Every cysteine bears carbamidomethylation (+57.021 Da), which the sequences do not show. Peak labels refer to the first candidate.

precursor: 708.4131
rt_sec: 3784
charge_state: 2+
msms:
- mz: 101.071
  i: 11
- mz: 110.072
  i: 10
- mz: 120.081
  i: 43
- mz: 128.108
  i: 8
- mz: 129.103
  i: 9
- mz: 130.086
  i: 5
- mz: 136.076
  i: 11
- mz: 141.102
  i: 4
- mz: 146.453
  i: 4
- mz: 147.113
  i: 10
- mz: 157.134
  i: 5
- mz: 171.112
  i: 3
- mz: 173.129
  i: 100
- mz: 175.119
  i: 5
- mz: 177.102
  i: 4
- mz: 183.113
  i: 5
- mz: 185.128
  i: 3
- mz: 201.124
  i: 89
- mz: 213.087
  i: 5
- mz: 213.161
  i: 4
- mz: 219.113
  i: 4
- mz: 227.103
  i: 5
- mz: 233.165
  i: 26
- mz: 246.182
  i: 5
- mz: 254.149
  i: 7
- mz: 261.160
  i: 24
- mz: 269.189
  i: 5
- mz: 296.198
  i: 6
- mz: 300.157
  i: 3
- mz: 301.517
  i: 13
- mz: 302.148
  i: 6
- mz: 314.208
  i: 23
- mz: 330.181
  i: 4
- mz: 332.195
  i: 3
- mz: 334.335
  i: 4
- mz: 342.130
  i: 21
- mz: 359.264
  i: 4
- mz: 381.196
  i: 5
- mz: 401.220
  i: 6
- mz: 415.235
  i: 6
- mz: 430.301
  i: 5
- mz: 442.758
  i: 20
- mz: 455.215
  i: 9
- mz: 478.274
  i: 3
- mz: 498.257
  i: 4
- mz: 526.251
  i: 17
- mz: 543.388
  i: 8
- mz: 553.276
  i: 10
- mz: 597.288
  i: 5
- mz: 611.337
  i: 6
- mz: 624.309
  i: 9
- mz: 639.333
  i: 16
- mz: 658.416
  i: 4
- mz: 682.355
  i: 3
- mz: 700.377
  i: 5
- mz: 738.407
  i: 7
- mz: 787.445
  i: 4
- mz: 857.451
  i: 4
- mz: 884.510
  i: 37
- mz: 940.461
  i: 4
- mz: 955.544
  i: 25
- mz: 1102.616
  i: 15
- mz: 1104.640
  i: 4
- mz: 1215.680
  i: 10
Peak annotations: 147.11 -> y1, 246.18 -> y2, 359.26 -> y3, 430.30 -> y4, 543.39 -> y5, 658.42 -> y6, 787.45 -> y7, 884.51 -> y8, 442.76 -> y8²⁺, 955.54 -> y9, 478.27 -> y9²⁺, 1102.62 -> y10, 1215.68 -> y11, 201.12 -> b2, 314.21 -> b3, 129.10 -> y1-H2O, 130.09 -> y1-NH3, 183.11 -> b2-H2O, 296.20 -> b3-H2O, 173.13 -> a2, 157.13 -> LA-CO internal, 185.13 -> LA internal, 213.16 -> VL internal, 219.11 -> FA internal, 227.10 -> PE internal, 233.17 -> LF-CO internal, 261.16 -> LF internal, 300.16 -> DLA internal, 332.20 -> LFA internal, 342.13 -> PED internal, 455.22 -> PEDL internal, 526.25 -> PEDLA internal, 639.33 -> PEDLAL internal, 120.08 -> Imm-F
ID: TVLFAPEDLALVK
Certainty: 0.99
Modified residues: none; Elemental formula: C67H110N14O19; Monoisotopic mass: 1414.8072 Da; Bond coverage: 11 of 12; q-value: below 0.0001; Protein: DNA replication and repair protein RecF (recF, A0ABY6I8W6); Protein's organism: Streptomyces peucetius; Measured neutral mass: 1414.812 Da; Residues the ladder does not order: T1-V2

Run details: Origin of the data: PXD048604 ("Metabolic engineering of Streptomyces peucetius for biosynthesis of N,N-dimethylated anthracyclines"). Sample from Streptomyces peucetius subsp. caesius. The digest was prepared with trypsin. Instrument: Q Exactive HF (fragmentation by HCD).